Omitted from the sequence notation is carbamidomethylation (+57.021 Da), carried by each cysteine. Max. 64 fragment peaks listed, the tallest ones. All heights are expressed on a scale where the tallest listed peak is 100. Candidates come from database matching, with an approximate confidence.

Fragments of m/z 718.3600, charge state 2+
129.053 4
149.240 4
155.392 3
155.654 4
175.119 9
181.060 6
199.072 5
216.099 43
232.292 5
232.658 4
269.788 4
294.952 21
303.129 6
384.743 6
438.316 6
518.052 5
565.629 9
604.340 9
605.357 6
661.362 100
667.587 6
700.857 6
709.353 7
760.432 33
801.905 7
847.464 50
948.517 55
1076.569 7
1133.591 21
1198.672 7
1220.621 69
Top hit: SQSGQTSVGGSTALR (0.99)
Chemical formula: C56H98N20O24; Intensity explained: 79%; Backbone bonds with an ion: 9 of 14; Observed mass: 1434.705 Da; Stretches of unproven order: S1-Q2, G10-L14
Fragment ions:
129.053 4 ?
149.240 4 ?
155.392 3 ?
155.654 4 ?
175.119 9 y(1)
181.060 6 ?
199.072 5 b(2)-NH3
216.099 43 b(2)
232.292 5 ?
232.658 4 ?
269.788 4 ?
294.952 21 ?
303.129 6 b(3)
384.743 6 ?
438.316 6 ?
518.052 5 ?
565.629 9 ?
604.340 9 y(6)
605.357 6 ?
661.362 100 y(7)
667.587 6 ?
700.857 6 ?
709.353 7 p-H2O++
760.432 33 y(8)
801.905 7 ?
847.464 50 y(9)
948.517 55 y(10)
1076.569 7 y(11)
1133.591 21 y(12)
1198.672 7 ?
1220.621 69 y(13)

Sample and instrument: Biological source: Homo sapiens. MS/MS fragmentation: HCD.